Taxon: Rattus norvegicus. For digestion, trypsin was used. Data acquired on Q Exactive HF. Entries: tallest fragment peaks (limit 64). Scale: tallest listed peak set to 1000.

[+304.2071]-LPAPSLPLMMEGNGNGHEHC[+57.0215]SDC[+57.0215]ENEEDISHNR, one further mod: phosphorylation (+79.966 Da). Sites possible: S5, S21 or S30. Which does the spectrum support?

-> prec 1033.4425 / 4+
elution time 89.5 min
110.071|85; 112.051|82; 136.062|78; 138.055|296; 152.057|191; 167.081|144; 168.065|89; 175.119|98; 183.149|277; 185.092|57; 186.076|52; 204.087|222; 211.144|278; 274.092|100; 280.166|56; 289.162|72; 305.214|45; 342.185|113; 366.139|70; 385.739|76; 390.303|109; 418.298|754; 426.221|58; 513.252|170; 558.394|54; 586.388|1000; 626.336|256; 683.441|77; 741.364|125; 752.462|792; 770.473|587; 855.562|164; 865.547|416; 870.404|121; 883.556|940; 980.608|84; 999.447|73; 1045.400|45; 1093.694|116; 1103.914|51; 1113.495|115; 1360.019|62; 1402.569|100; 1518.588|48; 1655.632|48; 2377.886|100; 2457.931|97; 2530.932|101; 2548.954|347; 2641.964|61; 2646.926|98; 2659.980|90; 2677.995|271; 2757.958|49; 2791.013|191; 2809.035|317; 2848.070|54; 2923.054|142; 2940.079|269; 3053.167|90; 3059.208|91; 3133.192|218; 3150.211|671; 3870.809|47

The evidence from y4 at 513.252, y5 at 626.336 and y6 at 741.364 fits S21 and not S30. When tested against b5 at 770.473, b6 at 883.556 and b8 at 1093.694, the placement at S21 holds and the placement at S5 does not. The peptide is [+304.2071]-LPAPSLPLMMEGNGNGHEHC[+57.0215]S[+79.9663]DC[+57.0215]ENEEDISHNR; the site is S21.

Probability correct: 99%
Ion assignments: 586.388 [b3], 883.556 [b6], 752.462 [b5-H2O], 418.298 [b1], 3150.211 [y27-H3PO4], 770.473 [b5], 865.547 [b6-H2O], 2548.954 [y22-H3PO4], 2809.035 [y24-H3PO4], 211.144 [int. LP], 183.149 [int. LP-CO], 2677.995 [y23-H3PO4], 2940.079 [y25-H3PO4], 626.336 [y5], 513.252 [y4], 855.562 [a6], 167.081 [int. PS-H2O], 741.364 [y6], 870.404 [y7], 1093.694 [b8], 1113.495 [y9], 342.185 [int. PLM], 390.303 [a1], 1402.569 [y11], 2377.886 [y20-H3PO4], 2646.926 [y22], 175.119 [y1], 3053.167 [y26-H3PO4], 110.071 [immonium H], 980.608 [b7], 683.441 [b4], 999.447 [y8], 289.162 [y2], 426.221 [y3], 185.092 [int. PS], 558.394 [a3], 1103.914 [y18-H3PO4++], 2757.958 [y23-H2O], 305.214 [tag ion]